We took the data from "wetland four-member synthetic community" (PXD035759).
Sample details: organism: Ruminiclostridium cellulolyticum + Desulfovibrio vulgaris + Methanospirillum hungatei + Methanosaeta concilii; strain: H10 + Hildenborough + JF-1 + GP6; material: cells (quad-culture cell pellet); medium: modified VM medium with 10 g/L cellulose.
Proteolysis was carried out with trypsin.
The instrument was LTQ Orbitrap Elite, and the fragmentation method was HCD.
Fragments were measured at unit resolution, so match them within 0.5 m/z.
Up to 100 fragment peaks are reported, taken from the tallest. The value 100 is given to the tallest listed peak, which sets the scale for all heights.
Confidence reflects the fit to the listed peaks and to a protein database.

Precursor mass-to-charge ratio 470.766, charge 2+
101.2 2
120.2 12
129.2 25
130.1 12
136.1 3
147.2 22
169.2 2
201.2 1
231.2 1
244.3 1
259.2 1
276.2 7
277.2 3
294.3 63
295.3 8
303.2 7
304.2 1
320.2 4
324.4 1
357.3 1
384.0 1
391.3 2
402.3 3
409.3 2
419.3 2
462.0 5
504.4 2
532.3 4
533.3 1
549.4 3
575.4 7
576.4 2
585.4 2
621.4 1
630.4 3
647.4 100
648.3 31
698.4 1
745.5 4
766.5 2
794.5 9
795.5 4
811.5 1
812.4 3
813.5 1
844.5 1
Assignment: YRVIDFK
Certainty: 0.99
Formula: C45H69N11O11
Explained intensity: 81%
Bonds covered: 5 of 6
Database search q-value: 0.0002
From protein: Large ribosomal subunit protein uL2 (rplB, B8I7Y2)
Peaks accounted for: [(147.2, "y(1)"), (294.3, "y(2)"), (409.3, "y(3)"), (320.2, "b(2)"), (419.3, "b(3)"), (532.3, "b(4)"), (647.4, "b(5)"), (794.5, "b(6)"), (129.2, "y(1)-H2O"), (276.2, "y(2)-H2O"), (303.2, "b(2)-NH3"), (402.3, "b(3)-NH3"), (630.4, "b(5)-NH3"), (462.0, "parent-H2O++"), (120.2, "immonium F"), (533.3, "b(4) iso1"), (648.3, "b(5) iso1"), (795.5, "b(6) iso1")]